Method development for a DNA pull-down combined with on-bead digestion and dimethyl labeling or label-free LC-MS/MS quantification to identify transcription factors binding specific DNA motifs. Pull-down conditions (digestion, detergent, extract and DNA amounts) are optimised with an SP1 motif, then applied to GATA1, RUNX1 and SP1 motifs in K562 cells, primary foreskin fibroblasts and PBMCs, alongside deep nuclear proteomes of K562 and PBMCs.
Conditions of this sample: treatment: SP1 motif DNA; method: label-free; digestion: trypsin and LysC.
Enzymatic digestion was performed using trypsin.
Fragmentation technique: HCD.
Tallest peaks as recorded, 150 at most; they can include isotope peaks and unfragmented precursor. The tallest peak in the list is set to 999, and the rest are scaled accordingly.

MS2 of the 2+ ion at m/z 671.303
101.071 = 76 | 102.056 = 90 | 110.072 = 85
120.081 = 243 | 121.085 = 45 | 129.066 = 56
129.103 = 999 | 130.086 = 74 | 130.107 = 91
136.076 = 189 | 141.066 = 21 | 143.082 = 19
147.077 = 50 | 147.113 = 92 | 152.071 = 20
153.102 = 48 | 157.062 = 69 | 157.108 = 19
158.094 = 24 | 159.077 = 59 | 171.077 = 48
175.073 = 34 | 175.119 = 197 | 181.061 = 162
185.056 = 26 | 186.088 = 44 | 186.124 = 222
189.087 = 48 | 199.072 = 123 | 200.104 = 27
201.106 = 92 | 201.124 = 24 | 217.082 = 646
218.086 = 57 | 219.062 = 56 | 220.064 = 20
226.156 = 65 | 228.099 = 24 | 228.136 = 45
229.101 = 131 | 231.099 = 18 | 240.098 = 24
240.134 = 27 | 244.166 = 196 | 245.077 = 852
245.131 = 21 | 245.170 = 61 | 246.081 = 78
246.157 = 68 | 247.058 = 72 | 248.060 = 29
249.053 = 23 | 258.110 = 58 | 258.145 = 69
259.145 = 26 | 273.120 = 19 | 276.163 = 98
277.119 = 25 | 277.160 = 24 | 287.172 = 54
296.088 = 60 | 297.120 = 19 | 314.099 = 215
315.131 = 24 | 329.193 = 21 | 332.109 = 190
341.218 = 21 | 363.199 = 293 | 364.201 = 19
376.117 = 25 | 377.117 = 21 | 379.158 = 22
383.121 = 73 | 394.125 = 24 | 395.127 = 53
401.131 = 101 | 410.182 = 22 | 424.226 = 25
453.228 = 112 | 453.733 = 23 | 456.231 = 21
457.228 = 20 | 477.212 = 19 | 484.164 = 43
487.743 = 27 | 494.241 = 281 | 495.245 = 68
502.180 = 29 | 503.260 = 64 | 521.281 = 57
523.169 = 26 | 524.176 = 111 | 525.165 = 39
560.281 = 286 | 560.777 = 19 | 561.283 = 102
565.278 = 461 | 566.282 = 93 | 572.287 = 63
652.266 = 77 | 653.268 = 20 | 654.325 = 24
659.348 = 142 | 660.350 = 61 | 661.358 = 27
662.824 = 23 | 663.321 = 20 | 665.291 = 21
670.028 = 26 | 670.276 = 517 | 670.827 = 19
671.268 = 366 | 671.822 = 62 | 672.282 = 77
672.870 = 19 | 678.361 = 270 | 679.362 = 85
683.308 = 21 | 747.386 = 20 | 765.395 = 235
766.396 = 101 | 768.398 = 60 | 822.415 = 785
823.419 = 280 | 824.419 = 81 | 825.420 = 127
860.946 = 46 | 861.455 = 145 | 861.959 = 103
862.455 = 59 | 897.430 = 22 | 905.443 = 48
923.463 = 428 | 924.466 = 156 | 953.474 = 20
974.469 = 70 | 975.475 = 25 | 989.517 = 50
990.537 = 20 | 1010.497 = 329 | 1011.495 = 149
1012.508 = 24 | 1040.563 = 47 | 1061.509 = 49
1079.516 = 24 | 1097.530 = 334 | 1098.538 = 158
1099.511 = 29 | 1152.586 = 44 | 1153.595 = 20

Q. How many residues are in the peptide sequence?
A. Its length is 13 residues.

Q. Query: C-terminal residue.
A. Arginine, i.e. R.

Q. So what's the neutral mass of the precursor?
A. 1340.591 Da, which is the difference m/z − 1.00728 multiplied by 2.

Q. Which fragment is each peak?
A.
y(1)	175.119
y(3)	363.199
y(4)	494.241
y(5)	565.278
y(6)	678.361
y(7)	765.395
y(8)	822.415
y(9)	923.463
y(10)	1010.497
y(11)	1097.530
b(2)	245.077
b(3)	332.109
y(1)-H2O	157.108
y(1)-NH3	158.094
y(4)-NH3	477.212
y(7)-H2O	747.386
y(9)-H2O²⁺	453.228
y(11)-H2O	1079.516
b(3)-H2O	314.099
b(4)-H2O	401.131
b(5)-H2O	502.180
a(2)	217.082
internal-TG-H2O	141.066
internal-SS-CO	147.077
internal-SS-H2O	157.062
internal-TG	159.077
internal-ST-H2O	171.077
internal-SS	175.073
internal-ST	189.087
internal-SL	201.124
internal-GSL-H2O	240.134
internal-GSL	258.145
Imm-E	102.056
a(2)+i	218.086
b(2)+i	246.081
y(3)+i	364.201
y(9)-H2O²⁺+i	453.733
y(4)+i	495.245
y(5)+i	566.282
y(6)+i	679.362
y(7)+i	766.396
y(8)+i	823.419
y(8)+2i	824.419
y(9)+i	924.466
y(10)+i	1011.495
y(11)+i	1098.538

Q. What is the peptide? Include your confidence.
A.
1. DESSTGSLAMSTR [firm, 99%]

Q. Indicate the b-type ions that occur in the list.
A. b2 and b3.